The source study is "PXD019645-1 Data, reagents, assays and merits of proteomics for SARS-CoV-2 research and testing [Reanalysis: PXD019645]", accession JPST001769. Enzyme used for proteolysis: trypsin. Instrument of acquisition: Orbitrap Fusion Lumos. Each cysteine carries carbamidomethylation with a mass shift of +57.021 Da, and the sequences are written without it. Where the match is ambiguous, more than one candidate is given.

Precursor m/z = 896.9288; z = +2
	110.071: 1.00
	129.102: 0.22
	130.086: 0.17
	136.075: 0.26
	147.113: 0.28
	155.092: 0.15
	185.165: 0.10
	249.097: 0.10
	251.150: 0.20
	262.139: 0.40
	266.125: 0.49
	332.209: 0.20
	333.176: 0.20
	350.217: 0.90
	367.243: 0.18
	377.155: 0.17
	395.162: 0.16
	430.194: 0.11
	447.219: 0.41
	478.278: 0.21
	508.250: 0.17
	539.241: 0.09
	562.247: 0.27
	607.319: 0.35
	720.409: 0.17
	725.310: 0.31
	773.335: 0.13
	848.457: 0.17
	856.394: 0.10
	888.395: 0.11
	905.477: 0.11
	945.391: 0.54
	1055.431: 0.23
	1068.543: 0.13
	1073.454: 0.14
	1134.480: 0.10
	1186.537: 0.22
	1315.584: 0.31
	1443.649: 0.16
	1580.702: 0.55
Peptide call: VLHQELQGYYDNADK, high
Mods: none
Error: +0.2 ppm
Cleavages seen: 13 of 14
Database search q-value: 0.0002
Residues the ladder does not order: V1-L2
Peak annotations:
	110.071: 1.00 (Imm-H)
	129.102: 0.22 (y1-H2O)
	130.086: 0.17 (y1-NH3)
	136.075: 0.26 (Imm-Y)
	147.113: 0.28 (y1)
	155.092: 0.15 (?)
	185.165: 0.10 (a2)
	249.097: 0.10 (?)
	251.150: 0.20 (internal LH)
	262.139: 0.40 (y2)
	266.125: 0.49 (internal HQ)
	332.209: 0.20 (b3-H2O)
	333.176: 0.20 (y3)
	350.217: 0.90 (b3)
	367.243: 0.18 (?)
	377.155: 0.17 (?)
	395.162: 0.16 (?)
	430.194: 0.11 (y4-NH3)
	447.219: 0.41 (y4)
	478.278: 0.21 (b4)
	508.250: 0.17 (internal LHQE)
	539.241: 0.09 (?)
	562.247: 0.27 (y5)
	607.319: 0.35 (b5)
	720.409: 0.17 (b6)
	725.310: 0.31 (y6)
	773.335: 0.13 (?)
	848.457: 0.17 (b7)
	856.394: 0.10 (?)
	888.395: 0.11 (?)
	905.477: 0.11 (b8)
	945.391: 0.54 (y8)
	1055.431: 0.23 (y9-H2O)
	1068.543: 0.13 (b9)
	1073.454: 0.14 (y9)
	1134.480: 0.10 (?)
	1186.537: 0.22 (y10)
	1315.584: 0.31 (y11)
	1443.649: 0.16 (y12)
	1580.702: 0.55 (y13)